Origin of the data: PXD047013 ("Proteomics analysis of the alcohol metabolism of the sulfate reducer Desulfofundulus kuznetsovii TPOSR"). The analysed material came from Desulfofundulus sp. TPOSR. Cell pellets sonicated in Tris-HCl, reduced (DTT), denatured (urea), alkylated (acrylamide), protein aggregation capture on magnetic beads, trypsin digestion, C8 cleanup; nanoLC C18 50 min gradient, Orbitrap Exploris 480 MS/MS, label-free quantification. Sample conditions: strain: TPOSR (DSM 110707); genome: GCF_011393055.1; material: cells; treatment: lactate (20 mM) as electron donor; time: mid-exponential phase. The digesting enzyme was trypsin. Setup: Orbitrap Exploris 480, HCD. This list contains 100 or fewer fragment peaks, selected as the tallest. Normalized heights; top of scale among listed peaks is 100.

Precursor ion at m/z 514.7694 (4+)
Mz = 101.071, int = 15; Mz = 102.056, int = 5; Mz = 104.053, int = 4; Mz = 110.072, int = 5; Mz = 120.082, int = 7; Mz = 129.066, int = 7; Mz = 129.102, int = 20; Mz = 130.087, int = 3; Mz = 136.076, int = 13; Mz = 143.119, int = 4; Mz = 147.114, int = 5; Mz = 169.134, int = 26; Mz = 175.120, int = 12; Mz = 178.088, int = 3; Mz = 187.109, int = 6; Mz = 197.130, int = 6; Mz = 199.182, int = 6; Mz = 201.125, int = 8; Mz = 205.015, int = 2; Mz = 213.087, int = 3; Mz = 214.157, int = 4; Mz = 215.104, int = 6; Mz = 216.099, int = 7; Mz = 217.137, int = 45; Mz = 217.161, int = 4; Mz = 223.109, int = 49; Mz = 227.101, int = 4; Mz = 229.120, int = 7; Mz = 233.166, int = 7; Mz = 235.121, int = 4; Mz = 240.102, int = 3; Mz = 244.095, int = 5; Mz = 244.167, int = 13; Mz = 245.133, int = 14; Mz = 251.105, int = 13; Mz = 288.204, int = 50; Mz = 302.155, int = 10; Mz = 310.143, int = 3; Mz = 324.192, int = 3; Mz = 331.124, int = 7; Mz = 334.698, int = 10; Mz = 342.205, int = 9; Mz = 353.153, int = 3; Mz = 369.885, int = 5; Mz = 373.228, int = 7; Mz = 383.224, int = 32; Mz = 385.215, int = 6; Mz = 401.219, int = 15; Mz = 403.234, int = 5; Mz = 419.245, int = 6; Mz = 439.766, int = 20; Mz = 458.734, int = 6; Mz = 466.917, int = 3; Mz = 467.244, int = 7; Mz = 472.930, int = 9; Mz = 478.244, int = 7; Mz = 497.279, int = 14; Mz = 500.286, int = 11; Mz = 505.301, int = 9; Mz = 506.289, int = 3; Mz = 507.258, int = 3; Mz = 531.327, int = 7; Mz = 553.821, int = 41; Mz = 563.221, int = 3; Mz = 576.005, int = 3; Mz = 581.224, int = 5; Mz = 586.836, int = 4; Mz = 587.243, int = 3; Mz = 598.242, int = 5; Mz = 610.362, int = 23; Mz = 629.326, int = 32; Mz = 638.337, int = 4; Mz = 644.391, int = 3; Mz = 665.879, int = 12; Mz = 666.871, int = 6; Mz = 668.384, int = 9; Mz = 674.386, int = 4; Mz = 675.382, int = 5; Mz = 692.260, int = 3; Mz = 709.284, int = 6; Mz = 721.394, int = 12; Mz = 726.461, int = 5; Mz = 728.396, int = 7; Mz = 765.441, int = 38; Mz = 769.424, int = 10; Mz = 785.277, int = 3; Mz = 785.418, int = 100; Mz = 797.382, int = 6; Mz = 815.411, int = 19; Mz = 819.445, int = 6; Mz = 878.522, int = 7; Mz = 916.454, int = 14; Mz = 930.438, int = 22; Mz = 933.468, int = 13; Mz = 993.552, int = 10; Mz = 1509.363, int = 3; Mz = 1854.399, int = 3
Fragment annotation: 101.071 [imm(Q)], 110.072 [imm(H)], 136.076 [imm(Y)], 175.120 [y(1)], 223.109 [a(2)], 251.105 [b(2)], 288.204 [y(2)], 331.124 [internal TND], 334.698 [y(5) 2+], 342.205 [internal ILD], 383.224 [y(6) 2+], 403.234 [y(3)], 439.766 [y(7) 2+], 478.244 [internal PHKD], 497.279 [y(8) 2+], 531.327 [y(4)], 553.821 [y(9) 2+], 581.224 [b(5)], 610.362 [y(10) 2+], 665.879 [y(11)-NH3 2+], 668.384 [y(5)], 674.386 [y(11) 2+], 692.260 [b(6)-NH3], 709.284 [b(6)], 765.441 [y(6)], 878.522 [y(7)], 993.552 [y(8)]
Putative IDs:
1. SYTNDQQILDLPHKDLR, probability 99%
Modifications: none
Chemical formula: C89H142N26O30
Monoisotopic mass: 2055.0385 Da
Share of listed intensity explained: 40%
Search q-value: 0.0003
Peptide ends: one end was not made by the enzyme
Residues the ladder does not order: S1-Y2, T3-D5